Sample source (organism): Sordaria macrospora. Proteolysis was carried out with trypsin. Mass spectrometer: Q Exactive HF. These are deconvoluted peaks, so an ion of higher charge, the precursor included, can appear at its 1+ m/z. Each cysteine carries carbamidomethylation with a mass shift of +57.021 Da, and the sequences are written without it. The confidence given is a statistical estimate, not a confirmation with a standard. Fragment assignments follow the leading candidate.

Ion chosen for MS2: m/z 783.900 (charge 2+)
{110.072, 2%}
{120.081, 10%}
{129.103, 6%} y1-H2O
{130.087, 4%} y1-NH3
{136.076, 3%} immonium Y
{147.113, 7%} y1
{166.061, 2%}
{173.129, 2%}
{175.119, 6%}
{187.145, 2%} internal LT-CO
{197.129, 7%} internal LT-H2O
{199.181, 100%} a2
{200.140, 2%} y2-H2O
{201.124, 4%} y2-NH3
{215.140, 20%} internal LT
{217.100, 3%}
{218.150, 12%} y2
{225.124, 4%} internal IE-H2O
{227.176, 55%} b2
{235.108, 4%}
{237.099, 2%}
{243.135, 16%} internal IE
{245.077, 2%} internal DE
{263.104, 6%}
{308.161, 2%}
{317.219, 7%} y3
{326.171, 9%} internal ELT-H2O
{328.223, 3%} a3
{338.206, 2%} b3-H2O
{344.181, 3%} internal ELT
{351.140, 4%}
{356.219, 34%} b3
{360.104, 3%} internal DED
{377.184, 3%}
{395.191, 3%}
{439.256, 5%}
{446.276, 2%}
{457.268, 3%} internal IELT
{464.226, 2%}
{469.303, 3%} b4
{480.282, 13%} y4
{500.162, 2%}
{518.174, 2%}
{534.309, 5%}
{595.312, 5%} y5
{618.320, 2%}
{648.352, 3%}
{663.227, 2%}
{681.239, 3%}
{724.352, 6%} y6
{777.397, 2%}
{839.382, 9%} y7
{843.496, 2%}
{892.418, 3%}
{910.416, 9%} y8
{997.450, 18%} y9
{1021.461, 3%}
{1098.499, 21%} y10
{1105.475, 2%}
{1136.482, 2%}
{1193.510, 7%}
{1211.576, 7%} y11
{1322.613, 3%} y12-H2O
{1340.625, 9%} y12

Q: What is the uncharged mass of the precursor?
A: Neutral mass: 1565.785 Da; formula: (m/z − 1.00728) × 2.

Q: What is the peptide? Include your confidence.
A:
- LIELTSADEDYVAK (confidence 99%)

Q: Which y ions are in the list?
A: y1, y2, y3, y4, y5, y6, y7, y8, y9, y10, y11 and y12.

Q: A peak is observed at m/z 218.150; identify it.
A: m/z 218.150, ion y2, the last 2 residues (AK), charge 1+.

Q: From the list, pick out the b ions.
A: b2, b3 and b4.